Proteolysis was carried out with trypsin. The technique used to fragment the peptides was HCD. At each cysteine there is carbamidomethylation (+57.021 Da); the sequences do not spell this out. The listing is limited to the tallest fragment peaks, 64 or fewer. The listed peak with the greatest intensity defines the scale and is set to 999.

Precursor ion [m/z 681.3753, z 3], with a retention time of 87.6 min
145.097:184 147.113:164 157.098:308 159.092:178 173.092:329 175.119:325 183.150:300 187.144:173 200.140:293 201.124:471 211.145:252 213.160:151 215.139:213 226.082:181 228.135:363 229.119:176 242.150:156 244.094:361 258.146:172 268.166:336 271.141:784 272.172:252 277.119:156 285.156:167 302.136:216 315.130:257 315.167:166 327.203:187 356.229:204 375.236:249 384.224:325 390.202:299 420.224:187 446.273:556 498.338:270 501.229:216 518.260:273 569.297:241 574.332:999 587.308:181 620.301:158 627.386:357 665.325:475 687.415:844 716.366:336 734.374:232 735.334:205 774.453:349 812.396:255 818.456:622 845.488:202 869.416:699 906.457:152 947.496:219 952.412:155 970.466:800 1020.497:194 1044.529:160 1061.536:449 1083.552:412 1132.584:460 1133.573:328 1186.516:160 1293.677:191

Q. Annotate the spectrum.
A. {"b(2)": 157.098, "y(1)": 175.119, "b(3)": 271.141, "int(LNS)": 315.167, "int(VNI)": 327.203, "a(4)": 356.229, "y(3)": 375.236, "b(4)": 384.224, "y(4)": 446.273, "y(5)": 574.332, "y(6)": 687.415, "y(7)": 818.456, "y(8)": 947.496, "y(9)": 1061.536, "y(10)": 1132.584}

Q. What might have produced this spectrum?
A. GVNIVLNSLANEMLQASLR
Posterior probability: 0.99
Could also be: none close
Likely also present: DQAFWMAYGQAFEIIPR, 3+, precursor 681.67. Ions: b(2) 244.094, y(2) 272.172, b(3) 315.130, y(4) 498.338, y(5) 627.386, y(6) 774.453, y(7) 845.488